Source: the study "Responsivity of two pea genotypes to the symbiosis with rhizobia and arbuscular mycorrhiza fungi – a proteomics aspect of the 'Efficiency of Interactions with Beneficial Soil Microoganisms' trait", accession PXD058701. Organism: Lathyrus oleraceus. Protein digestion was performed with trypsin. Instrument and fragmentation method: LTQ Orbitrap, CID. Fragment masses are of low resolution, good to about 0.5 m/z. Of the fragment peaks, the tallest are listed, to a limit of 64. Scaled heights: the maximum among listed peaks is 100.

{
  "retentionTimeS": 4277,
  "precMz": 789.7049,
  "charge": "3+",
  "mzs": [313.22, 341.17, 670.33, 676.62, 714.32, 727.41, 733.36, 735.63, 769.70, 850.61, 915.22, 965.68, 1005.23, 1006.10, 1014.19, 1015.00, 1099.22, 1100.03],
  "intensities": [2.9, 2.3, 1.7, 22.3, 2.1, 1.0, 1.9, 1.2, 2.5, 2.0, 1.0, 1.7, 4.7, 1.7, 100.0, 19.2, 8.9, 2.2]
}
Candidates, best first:
* AVGLPTEDDMGNSEVGHNALGAGR - probable
Modified residues: none
Theoretical neutral mass: 2366.0921 Da
Precursor mass error: +0.3 ppm
Backbone bonds with an ion: 3 of 23
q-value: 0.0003
Organism: Pisum sativum
Precursor neutral mass: 2366.093 Da
Order not shown by the fragments: A1-V2, P5-R24
Assigned peaks: a4 313.22, b4 341.17, y20³⁺ 676.62, y21³⁺ 714.32, y20²⁺ 1014.19, y22²⁺ 1099.22